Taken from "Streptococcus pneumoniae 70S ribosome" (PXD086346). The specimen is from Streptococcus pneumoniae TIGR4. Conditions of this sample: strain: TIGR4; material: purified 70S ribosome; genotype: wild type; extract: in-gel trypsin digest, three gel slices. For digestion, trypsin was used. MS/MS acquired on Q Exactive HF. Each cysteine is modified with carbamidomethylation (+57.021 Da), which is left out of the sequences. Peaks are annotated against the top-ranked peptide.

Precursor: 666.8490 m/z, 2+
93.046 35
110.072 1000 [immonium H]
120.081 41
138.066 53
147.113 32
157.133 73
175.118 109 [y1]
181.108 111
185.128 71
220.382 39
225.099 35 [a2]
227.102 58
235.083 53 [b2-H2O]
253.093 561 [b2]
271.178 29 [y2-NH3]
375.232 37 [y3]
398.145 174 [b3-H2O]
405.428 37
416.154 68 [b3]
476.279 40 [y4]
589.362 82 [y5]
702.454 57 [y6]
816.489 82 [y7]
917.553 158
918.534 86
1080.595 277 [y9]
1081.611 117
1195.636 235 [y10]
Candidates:
#1 HDYTNLLTSLR (high)
Error: +0.1 ppm; Bond coverage: 9 of 10; Organism: Streptococcus pneumoniae; Neutral mass: 1331.683 Da